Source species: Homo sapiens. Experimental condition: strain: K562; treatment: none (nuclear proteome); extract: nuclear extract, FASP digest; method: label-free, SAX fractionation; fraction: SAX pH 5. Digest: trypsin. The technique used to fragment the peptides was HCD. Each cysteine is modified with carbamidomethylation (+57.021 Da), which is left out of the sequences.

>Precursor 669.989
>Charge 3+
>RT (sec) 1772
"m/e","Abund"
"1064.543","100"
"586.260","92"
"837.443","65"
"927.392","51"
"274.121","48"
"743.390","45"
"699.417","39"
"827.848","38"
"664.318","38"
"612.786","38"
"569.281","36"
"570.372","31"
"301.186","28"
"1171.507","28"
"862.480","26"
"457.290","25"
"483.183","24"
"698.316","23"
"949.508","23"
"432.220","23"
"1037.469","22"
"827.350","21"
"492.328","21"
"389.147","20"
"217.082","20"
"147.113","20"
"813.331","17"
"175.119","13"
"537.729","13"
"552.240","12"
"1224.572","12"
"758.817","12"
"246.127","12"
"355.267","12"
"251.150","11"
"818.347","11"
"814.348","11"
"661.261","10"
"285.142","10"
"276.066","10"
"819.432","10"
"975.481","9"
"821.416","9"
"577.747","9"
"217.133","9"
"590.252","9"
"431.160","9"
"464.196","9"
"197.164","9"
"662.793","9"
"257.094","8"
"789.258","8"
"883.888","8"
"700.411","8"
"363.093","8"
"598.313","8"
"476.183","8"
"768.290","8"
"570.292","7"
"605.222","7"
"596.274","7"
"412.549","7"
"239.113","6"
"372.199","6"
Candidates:
1. KLIHTEDPFNDEHQER (confidence 0.99)
Chemical formula: C86H130N26O30 | Matched intensity: 53% | Species: Homo sapiens
Explained peaks:
175.119  y1+
432.220  y3+
569.281  y4+
285.142  y4++
698.316  y5+
927.392  y7+
464.196  y7++
537.729  y8++
1171.507  y9+
586.260  y9++
758.817  y12++
827.350  y13++
883.888  y14++
355.267  b3+
492.328  b4+
837.443  b7+
598.313  b10++
577.747  y9-NH3++
818.347  y13-H2O++
819.432  b7-H2O+
1064.543  b9-NH3+
664.318  parent-NH3+++
239.113  HT internal
251.150  IH internal
483.183  HTED internal
827.848  y13++ M+1